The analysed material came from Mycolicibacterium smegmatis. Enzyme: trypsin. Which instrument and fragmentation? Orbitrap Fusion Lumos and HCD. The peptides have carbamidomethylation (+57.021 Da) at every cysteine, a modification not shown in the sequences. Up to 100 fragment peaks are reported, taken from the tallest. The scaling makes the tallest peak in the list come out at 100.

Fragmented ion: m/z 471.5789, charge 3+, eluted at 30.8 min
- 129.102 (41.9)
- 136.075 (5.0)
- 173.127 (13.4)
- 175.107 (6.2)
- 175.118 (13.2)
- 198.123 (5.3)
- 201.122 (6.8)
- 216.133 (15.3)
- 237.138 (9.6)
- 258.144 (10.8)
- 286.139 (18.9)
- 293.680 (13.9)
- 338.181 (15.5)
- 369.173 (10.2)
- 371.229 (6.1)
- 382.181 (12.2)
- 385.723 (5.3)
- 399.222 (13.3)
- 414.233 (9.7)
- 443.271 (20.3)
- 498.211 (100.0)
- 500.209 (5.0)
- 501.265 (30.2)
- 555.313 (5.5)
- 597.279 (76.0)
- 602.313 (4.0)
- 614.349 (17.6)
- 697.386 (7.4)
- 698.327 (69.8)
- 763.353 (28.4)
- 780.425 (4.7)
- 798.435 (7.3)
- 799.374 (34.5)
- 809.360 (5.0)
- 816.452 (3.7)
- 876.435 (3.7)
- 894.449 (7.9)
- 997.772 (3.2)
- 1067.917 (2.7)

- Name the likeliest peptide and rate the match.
  SKN(+0.98)GLLTTVCYR (95%)

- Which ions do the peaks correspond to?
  {"136.075": "imm. Y", "173.127": "TV-CO internal", "175.118": "y_1", "198.123": "b_2-H2O", "201.122": "TV internal", "216.133": "b_2", "286.139": "N(+0.98)GL internal", "338.181": "y_2", "399.222": "N(+0.98)GLL internal", "414.233": "KN(+0.98)GL internal", "498.211": "y_3", "501.265": "b_5", "597.279": "y_4", "614.349": "b_6", "697.386": "b_7-H2O", "698.327": "y_5", "798.435": "b_8-H2O", "799.374": "y_6", "894.449": "y_7-H2O"}

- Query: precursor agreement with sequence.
  We calculate m/z 471.5783, so the error is +1.4 ppm.

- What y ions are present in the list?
  y1, y2, y3, y4, y5 and y6.

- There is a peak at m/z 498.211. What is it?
  Ion: y_3. m/z: 498.211. Corresponds to the last 3 residues (CYR), charge 1+.